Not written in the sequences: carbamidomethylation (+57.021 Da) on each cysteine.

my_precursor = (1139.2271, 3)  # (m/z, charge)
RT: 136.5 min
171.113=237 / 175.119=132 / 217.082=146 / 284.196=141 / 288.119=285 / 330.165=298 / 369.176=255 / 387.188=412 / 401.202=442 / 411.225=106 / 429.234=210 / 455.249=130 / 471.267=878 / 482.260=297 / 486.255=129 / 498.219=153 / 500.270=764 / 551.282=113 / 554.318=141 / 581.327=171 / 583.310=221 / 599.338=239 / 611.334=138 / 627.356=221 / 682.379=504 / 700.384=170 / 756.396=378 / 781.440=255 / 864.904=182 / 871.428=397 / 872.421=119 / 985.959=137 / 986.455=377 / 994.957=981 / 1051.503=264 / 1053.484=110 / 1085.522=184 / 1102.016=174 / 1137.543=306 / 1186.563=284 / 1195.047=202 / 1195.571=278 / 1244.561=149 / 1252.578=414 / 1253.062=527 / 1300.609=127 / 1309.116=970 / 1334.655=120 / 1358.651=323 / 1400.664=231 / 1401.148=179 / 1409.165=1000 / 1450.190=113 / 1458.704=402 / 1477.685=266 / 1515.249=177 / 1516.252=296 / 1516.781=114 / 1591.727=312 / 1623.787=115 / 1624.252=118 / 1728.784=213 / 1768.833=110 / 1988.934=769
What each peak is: 175.12 -> y1 +R | 471.27 -> y4 +PAQ | 627.36 -> y6 +GV | 756.40 -> y7 +E | 871.43 -> y8 +D | 986.46 -> y9 +D | 1085.52 -> y10 +V | 1186.56 -> y11 +T | 1477.69 -> y14 +GSF | 1591.73 -> y15 +N | 1728.78 -> y16 +H | 864.90 -> y16²⁺ | 1988.93 -> y18 +PY | 994.96 -> y18²⁺ | 1051.50 -> y19²⁺ +L | 1102.02 -> y20²⁺ +T | 1137.54 -> y21²⁺ +A | 1195.05 -> y22²⁺ +D | 1252.58 -> y23²⁺ +D | 1309.12 -> y24²⁺ +I | 1358.65 -> y25²⁺ +V | 1409.17 -> y26²⁺ +T | 1458.70 -> y27²⁺ +V | 1515.25 -> y28²⁺ +L | 171.11 -> b2 +VA | 387.19 -> b4 +SE | 500.27 -> b5 +L | 599.34 -> b6 +V | 700.38 -> b7 +T | 985.96 -> y18-H2O²⁺ | 1300.61 -> y24-NH3²⁺ | 1400.66 -> y26-NH3²⁺ | 1450.19 -> y27-NH3²⁺ | 369.18 -> b4-H2O | 482.26 -> b5-H2O | 581.33 -> b6-H2O | 682.38 -> b7-H2O | 781.44 -> b8-H2O | 217.08 -> SE internal | 288.12 -> ASE internal | 330.17 -> SEL internal | 401.20 -> ASEL internal | 429.23 -> SELV internal
Putative peptide: VASELVTVIDDATLPYHNGSFTVDDEGVPAQR
Posterior probability: 99%
Monoisotopic mass: 3414.6579 Da
Matched intensity: 81%
Bond coverage: 23 of 31
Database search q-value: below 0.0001
From protein: TldD protein (tldD, O67819)
Precursor neutral mass: 3414.659 Da

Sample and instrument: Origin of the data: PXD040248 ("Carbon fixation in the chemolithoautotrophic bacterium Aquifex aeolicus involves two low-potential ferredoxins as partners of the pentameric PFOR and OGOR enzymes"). The sample was sourced from Aquifex aeolicus. Sample details: strain: VF5; material: cells; medium: SME mineral medium with H2/CO2 and thiosulfate; time: late exponential phase; extract: soluble fraction. The sample was digested using trypsin. Mass spectrometer Q Exactive, fragmentation HCD.